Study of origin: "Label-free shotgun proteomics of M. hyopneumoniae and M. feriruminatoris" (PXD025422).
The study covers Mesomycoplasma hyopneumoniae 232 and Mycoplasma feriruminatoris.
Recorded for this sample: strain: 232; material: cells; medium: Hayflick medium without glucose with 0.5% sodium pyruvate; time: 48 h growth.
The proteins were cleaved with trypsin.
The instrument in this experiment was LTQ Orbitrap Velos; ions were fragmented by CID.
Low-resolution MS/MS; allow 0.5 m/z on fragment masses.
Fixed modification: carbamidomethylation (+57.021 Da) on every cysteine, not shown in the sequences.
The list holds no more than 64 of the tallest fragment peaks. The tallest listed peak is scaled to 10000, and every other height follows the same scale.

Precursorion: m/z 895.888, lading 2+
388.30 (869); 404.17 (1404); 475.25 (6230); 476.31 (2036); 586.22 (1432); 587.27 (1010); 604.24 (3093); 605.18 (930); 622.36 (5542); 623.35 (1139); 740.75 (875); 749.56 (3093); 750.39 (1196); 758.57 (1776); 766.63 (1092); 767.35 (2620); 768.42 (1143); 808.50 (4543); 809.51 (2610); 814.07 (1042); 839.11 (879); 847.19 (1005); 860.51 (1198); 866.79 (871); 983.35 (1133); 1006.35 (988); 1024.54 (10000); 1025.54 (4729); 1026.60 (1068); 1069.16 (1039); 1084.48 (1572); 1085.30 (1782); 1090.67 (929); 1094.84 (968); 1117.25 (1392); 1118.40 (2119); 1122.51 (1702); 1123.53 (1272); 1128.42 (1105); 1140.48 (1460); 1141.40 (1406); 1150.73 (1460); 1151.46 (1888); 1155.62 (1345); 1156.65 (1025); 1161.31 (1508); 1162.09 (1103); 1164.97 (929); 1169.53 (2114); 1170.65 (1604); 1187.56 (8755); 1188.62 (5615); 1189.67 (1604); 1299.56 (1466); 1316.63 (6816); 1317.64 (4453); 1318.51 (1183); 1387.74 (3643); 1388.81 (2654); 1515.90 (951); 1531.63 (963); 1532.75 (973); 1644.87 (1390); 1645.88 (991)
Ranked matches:
  DCQAEYESWFSQLK, 0.99
Intensity explained: 69%
Cleavages seen: 9 of 13
Observed mass: 1789.761 Da
Fragment annotation:
388.30 (869) "y3+"; 404.17 (1404) "b3+"; 475.25 (6230) "b4+ or y4+"; 476.31 (2036) "?"; 586.22 (1432) "b5-H2O+"; 587.27 (1010) "?"; 604.24 (3093) "b5+"; 605.18 (930) "b5+ 13C"; 622.36 (5542) "y5+"; 623.35 (1139) "y5+ 13C"; 740.75 (875) "?"; 749.56 (3093) "y12-H2O++"; 750.39 (1196) "?"; 758.57 (1776) "y12++"; 766.63 (1092) "?"; 767.35 (2620) "b6+"; 768.42 (1143) "b6+ 13C"; 808.50 (4543) "y6+"; 809.51 (2610) "y6+ 13C"; 814.07 (1042) "?"; 839.11 (879) "?"; 847.19 (1005) "?"; 860.51 (1198) "?"; 866.79 (871) "?"; 983.35 (1133) "b8+"; 1006.35 (988) "?"; 1024.54 (10000) "y8+"; 1025.54 (4729) "y8+ 13C"; 1026.60 (1068) "?"; 1069.16 (1039) "?"; 1084.48 (1572) "?"; 1085.30 (1782) "?"; 1090.67 (929) "?"; 1094.84 (968) "?"; 1117.25 (1392) "?"; 1118.40 (2119) "?"; 1122.51 (1702) "?"; 1123.53 (1272) "?"; 1128.42 (1105) "?"; 1140.48 (1460) "?"; 1141.40 (1406) "?"; 1150.73 (1460) "?"; 1151.46 (1888) "b9-H2O+"; 1155.62 (1345) "?"; 1156.65 (1025) "?"; 1161.31 (1508) "?"; 1162.09 (1103) "?"; 1164.97 (929) "?"; 1169.53 (2114) "b9+"; 1170.65 (1604) "b9+ 13C"; 1187.56 (8755) "y9+"; 1188.62 (5615) "y9+ 13C"; 1189.67 (1604) "?"; 1299.56 (1466) "b10-NH3+"; 1316.63 (6816) "y10+"; 1317.64 (4453) "y10+ 13C"; 1318.51 (1183) "?"; 1387.74 (3643) "y11+"; 1388.81 (2654) "y11+ 13C"; 1515.90 (951) "y12+"; 1531.63 (963) "b12+"; 1532.75 (973) "b12+ 13C"; 1644.87 (1390) "?"; 1645.88 (991) "?"